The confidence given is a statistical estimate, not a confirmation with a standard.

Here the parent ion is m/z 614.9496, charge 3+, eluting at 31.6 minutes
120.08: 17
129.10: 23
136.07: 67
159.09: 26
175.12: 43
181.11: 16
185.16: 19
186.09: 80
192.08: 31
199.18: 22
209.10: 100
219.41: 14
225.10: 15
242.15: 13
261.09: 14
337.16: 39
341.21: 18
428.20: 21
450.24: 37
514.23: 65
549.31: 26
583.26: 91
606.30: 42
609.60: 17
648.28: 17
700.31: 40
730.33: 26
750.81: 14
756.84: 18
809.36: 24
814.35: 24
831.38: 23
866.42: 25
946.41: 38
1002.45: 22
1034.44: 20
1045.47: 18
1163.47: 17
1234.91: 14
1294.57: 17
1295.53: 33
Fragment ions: 175.12 (y1 +R), 514.23 (y4 +SHD), 700.31 (y5 +W), 814.35 (y6 +N), 1034.44 (y8 +GY), 209.10 (b2 +AH), 337.16 (b3 +Q), 450.24 (b4 +L), 549.31 (b5 +V), 866.42 (b8 +MEG), 809.36 (y13-NH3^2+), 181.11 (a2), 225.10 (int(SH)), 242.15 (int(QL)), 341.21 (int(QLV)), 136.07 (immonium Y), 159.09 (immonium W)
Peptide call: AHQLVMEGYNWSHDR
Chance of being right: 99%
Also possible: n/a
Calculated mass: 1841.8268 Da; Intensity explained: 48%; Protein match: Serine/threonine-protein phosphatase 2A catalytic subunit (let-92, G5EGK8); Location: 249-263; Precursor neutral mass: 1841.827 Da

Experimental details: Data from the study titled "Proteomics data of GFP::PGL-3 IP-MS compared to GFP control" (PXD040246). Taxon: Caenorhabditis elegans. Sample details: material: embryos; treatment: heat stress (26 °C); extract: GFP-Trap immunoprecipitation. Proteins were digested with trypsin. Spectra from Orbitrap Exploris 480, fragmentation method HCD.